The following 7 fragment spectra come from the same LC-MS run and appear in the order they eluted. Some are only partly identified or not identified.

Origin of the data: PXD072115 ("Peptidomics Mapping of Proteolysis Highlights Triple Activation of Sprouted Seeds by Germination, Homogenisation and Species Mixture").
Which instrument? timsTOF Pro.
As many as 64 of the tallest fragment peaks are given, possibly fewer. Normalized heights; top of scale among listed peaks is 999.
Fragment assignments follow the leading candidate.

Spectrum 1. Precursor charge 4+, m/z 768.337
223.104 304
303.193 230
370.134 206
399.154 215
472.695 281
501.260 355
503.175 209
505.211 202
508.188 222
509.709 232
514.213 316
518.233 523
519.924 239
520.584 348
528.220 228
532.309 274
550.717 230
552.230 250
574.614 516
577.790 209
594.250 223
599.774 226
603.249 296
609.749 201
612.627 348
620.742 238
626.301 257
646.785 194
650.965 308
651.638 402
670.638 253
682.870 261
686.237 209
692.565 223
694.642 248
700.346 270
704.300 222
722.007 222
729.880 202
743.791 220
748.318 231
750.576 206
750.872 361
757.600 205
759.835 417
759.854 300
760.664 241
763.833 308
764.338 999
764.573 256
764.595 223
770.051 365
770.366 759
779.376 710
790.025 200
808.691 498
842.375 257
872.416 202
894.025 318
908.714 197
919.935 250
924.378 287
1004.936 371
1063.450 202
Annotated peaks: 532.309 (y6); 700.346 (y15^2+); 750.872 (y16^2+); 779.376 (y17^2+); 519.924 (y17^3+); 612.627 (y19^3+); 650.965 (y20^3+); 760.664 (y25^3+); 808.691 (y27^3+); 842.375 (y28^3+); 704.300 (b7); 1063.450 (b12); 770.366 (y17-H2O^2+); 528.220 (b5-H2O); 472.695 (b11-H2O^2+); 223.104 (a2); 763.833 (precursor-H2O^4+)
Candidate sequences:
- SYGTHTGSGGGTGDDYGTHNTRGGGGMTGAVGK: high
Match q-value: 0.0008
Neutral mass: 3069.319 Da

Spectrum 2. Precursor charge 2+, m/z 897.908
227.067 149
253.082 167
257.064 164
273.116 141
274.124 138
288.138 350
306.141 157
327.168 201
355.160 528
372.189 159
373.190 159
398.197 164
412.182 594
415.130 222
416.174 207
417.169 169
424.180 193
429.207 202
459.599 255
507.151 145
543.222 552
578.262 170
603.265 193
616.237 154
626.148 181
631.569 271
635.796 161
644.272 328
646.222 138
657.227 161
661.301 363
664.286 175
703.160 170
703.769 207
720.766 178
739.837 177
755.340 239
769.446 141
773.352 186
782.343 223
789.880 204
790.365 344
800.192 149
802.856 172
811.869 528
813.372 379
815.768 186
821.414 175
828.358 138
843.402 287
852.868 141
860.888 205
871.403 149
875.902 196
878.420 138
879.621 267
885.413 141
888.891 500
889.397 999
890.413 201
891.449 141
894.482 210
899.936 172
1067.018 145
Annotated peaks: none made
Candidate sequences: no confident match
Neutral mass: 1793.801 Da

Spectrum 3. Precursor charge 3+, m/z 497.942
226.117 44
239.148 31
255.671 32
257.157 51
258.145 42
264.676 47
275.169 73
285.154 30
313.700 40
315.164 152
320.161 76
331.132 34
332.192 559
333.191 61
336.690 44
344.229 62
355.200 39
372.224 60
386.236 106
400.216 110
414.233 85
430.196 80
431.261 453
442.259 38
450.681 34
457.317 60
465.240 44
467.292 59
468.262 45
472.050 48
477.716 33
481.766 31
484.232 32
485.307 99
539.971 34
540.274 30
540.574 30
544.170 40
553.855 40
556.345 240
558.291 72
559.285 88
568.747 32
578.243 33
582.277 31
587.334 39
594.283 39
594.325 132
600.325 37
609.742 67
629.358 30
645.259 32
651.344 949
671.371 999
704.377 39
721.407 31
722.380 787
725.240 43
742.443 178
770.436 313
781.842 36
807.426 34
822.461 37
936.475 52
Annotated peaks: 275.169 (y2); 332.192 (y3); 431.261 (y4); 594.325 (y5); 651.344 (y6); 722.380 (y7); 936.475 (y9); 386.236 (b4); 485.307 (b5); 556.345 (b6); 671.371 (b7); 770.436 (b8); 258.145 (y2-NH3); 315.164 (y3-NH3); 414.233 (y4-NH3); 467.292 (b5-H2O); 600.325 (b13-H2O^2+); 742.443 (a8); 285.154 (VGQ internal); 320.161 (GYV internal); 372.224 (KGSV internal)
Candidate sequences:
- LKGSVADVAGYVGQK: very high
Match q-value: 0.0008
Neutral mass: 1490.804 Da

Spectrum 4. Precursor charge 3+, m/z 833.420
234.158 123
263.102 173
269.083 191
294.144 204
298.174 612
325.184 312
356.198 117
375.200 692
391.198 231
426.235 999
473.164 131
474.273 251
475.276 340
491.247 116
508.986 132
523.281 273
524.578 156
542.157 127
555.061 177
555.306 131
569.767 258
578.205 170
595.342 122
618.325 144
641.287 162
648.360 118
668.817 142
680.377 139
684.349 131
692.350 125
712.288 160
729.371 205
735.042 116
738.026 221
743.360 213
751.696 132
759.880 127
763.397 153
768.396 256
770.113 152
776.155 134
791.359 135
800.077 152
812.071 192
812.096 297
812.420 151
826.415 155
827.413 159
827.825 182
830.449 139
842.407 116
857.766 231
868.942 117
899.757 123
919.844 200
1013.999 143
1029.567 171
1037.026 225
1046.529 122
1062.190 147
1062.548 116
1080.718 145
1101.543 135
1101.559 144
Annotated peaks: 375.200 (y3); 474.273 (y4); 1037.026 (y19^2+); 298.174 (b3); 426.235 (b4); 523.281 (b5); 842.407 (b8); 1062.548 (b20^2+); 729.371 (y7-H2O); 812.096 (precursor-CH4SO^3+); 827.413 (precursor-H2O^3+); 325.184 (PVQ internal)
Candidate sequences:
- TPVQPATM[Oxidation]PSEKIQNLGSEVPMK: low
Neutral mass: 2497.238 Da

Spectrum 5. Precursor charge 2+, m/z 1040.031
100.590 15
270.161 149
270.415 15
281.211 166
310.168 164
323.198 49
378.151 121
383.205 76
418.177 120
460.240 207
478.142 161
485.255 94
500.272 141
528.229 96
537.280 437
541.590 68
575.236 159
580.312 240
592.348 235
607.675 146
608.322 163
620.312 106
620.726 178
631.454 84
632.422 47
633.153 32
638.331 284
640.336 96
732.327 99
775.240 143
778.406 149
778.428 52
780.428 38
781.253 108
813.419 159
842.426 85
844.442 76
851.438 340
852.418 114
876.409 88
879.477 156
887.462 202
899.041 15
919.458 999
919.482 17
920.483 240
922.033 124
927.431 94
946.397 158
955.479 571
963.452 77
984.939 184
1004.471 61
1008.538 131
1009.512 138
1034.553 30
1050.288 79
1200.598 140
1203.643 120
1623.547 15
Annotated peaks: 460.240 (y4); 876.409 (y8); 1004.471 (y9); 1200.598 (y11); 842.426 (y15^2+); 919.458 (y17^2+); 592.348 (b7); 778.428 (b8); 879.477 (b9); 1203.643 (b12); 887.462 (y17-CH4SO^2+); 383.205 (PVW internal); 537.280 (PGPVW internal); 638.331 (PGPVWT internal)
Candidate sequences:
- AVAPGPVWTPVQPATM[Oxidation]PSEK: high
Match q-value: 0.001
Neutral mass: 2078.047 Da

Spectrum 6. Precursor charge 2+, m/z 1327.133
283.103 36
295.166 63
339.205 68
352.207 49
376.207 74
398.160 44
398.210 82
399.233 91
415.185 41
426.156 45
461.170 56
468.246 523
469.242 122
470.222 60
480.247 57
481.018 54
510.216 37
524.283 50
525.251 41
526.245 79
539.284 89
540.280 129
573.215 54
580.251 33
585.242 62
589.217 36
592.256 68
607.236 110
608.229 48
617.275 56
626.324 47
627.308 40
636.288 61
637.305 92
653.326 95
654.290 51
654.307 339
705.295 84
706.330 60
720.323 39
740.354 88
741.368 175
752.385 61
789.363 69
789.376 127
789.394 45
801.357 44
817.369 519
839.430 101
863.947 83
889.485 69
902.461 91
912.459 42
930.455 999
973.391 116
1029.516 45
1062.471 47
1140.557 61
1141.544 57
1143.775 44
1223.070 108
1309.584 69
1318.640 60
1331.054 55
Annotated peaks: 539.284 (y4); 653.326 (y5); 740.354 (y6); 839.430 (y7); 339.205 (b3); 468.246 (b4); 654.307 (b6); 817.369 (b7); 930.455 (b8); 636.288 (b6-H2O); 912.459 (b8-H2O); 789.376 (a7); 902.461 (a8); 1318.640 (precursor-NH3^2+); 415.185 (PTSE internal)
Candidate sequences:
- PLQEGEYIPTSEGIGENVSNYTQK: high
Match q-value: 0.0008
Neutral mass: 2652.251 Da

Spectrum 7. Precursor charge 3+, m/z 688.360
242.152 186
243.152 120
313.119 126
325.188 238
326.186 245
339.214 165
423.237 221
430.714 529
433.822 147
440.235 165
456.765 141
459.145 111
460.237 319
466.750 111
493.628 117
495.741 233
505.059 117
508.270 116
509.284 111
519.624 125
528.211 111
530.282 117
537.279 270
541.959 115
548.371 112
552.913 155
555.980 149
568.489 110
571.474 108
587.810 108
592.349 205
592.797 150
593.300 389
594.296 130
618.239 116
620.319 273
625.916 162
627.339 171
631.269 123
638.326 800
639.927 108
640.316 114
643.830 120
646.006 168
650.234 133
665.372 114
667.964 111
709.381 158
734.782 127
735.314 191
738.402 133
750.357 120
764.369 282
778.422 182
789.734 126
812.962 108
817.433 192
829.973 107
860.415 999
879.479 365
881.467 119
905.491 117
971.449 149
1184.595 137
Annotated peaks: 460.237 (y4); 860.415 (y8); 430.714 (y8^2+); 1184.595 (y11); 592.797 (y11^2+); 242.152 (b3); 592.349 (b7); 778.422 (b8); 879.479 (b9); 971.449 (y9-NH3); 325.188 (PVQ internal); 537.279 (PGPVW internal); 638.326 (PGPVWT internal)
Candidate sequences:
- AVAPGPVWTPVQPATMPSEK: high
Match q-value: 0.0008
Neutral mass: 2062.058 Da